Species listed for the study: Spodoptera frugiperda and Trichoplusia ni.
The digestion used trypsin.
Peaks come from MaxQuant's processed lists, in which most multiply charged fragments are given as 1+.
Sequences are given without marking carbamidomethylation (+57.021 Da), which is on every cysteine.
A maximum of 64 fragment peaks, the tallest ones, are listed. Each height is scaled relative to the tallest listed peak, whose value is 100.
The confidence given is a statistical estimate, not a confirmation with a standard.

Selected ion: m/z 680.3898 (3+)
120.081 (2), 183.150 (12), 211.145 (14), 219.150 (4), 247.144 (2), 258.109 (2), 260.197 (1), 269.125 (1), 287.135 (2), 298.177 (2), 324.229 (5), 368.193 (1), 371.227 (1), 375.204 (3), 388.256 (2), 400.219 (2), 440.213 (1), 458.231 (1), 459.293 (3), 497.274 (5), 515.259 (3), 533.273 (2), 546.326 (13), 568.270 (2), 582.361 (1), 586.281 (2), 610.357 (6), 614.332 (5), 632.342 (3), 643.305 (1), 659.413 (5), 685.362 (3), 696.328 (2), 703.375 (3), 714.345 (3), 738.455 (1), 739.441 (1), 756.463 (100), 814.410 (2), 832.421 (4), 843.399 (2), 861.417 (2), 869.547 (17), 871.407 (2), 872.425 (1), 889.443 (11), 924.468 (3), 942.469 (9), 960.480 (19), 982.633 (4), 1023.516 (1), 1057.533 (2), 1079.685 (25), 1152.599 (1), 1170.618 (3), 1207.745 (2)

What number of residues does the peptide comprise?
It contains 20 residues.

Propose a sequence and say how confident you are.
FVQGTVAEGAPIIPISAQLK [0.99]

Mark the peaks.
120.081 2 Imm-F
183.150 12 int(PI-CO)
211.145 14 int(PI)
219.150 4 a2
247.144 2 b2
258.109 2 int(AEG)
260.197 1 y2
269.125 1 int(QGT-H2O)
287.135 2 int(QGT)
298.177 2 int(PIS)
324.229 5 int(PII)
368.193 1 none
371.227 1 y3-NH3
375.204 3 b3
388.256 2 y3
400.219 2 int(ISAQ)
440.213 1 none
458.231 1 none
459.293 3 y4
497.274 5 int(PISAQ)
515.259 3 b5-H2O
533.273 2 b5
546.326 13 y5
568.270 2 none
582.361 1 none
586.281 2 none
610.357 6 int(PISAQL)
614.332 5 b6-H2O
632.342 3 b6
643.305 1 none
659.413 5 y6
685.362 3 b7-H2O
696.328 2 none
703.375 3 b7
714.345 3 none
738.455 1 y7-H2O
739.441 1 y7-NH3
756.463 100 y7
814.410 2 b8-H2O
832.421 4 b8
843.399 2 none
861.417 2 none
869.547 17 y8
871.407 2 none
872.425 1 none
889.443 11 b9
924.468 3 none
942.469 9 b10-H2O
960.480 19 b10
982.633 4 y9
1023.516 1 none
1057.533 2 b11
1079.685 25 y10
1152.599 1 b12-H2O
1170.618 3 b12
1207.745 2 y12

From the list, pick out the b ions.
b2, b3, b5, b6, b7, b8, b9, b10, b11 and b12.

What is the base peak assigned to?
That's y7 at m/z 756.463, in other words the last 7 residues (PISAQLK), charge 1+.

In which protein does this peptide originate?
protein-synthesizing GTPase (SFRICE_001666, A0A2H1VHL5, Spodoptera frugiperda), residues 612 to 631; the same sequence is also encoded elsewhere (other genes: 3).

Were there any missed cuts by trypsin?
Zero missed sites.